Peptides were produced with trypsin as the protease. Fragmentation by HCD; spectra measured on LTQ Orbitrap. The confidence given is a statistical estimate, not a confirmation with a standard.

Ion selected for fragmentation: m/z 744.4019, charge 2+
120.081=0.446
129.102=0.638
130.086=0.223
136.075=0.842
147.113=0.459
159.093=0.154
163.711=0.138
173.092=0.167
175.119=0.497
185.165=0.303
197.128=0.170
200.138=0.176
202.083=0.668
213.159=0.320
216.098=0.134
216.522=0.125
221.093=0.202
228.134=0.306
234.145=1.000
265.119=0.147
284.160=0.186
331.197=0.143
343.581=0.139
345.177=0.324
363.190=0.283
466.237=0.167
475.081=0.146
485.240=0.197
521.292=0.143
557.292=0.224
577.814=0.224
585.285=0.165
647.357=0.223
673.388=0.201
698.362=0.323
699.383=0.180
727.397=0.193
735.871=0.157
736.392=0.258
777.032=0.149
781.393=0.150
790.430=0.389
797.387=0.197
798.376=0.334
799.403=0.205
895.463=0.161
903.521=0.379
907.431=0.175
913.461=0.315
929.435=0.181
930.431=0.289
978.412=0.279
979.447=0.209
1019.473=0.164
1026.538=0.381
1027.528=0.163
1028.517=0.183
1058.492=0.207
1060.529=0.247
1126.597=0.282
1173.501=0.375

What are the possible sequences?
YGINHITNLVESK (prob. 99%)

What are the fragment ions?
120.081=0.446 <?>
129.102=0.638 <y1-H2O>
130.086=0.223 <y1-NH3>
136.075=0.842 <imm Y>
147.113=0.459 <y1>
159.093=0.154 <?>
163.711=0.138 <?>
173.092=0.167 <?>
175.119=0.497 <?>
185.165=0.303 <?>
197.128=0.170 <?>
200.138=0.176 <?>
202.083=0.668 <?>
213.159=0.320 <?>
216.098=0.134 <?>
216.522=0.125 <?>
221.093=0.202 <b2>
228.134=0.306 <?>
234.145=1.000 <y2>
265.119=0.147 <?>
284.160=0.186 <?>
331.197=0.143 <?>
343.581=0.139 <?>
345.177=0.324 <y3-H2O>
363.190=0.283 <y3>
466.237=0.167 <?>
475.081=0.146 <?>
485.240=0.197 <?>
521.292=0.143 <?>
557.292=0.224 <?>
577.814=0.224 <y10(2+)>
585.285=0.165 <b5>
647.357=0.223 <?>
673.388=0.201 <?>
698.362=0.323 <b6>
699.383=0.180 <?>
727.397=0.193 <?>
735.871=0.157 <?>
736.392=0.258 <?>
777.032=0.149 <?>
781.393=0.150 <b7-H2O>
790.430=0.389 <y7>
797.387=0.197 <?>
798.376=0.334 <?>
799.403=0.205 <b7>
895.463=0.161 <?>
903.521=0.379 <y8>
907.431=0.175 <?>
913.461=0.315 <b8>
929.435=0.181 <?>
930.431=0.289 <?>
978.412=0.279 <?>
979.447=0.209 <?>
1019.473=0.164 <?>
1026.538=0.381 <b9>
1027.528=0.163 <?>
1028.517=0.183 <?>
1058.492=0.207 <?>
1060.529=0.247 <?>
1126.597=0.282 <?>
1173.501=0.375 <?>

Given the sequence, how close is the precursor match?
Calc. m/z 744.3963, error +7.6 ppm.

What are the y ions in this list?
y1, y2, y3, y7, y8 and y10.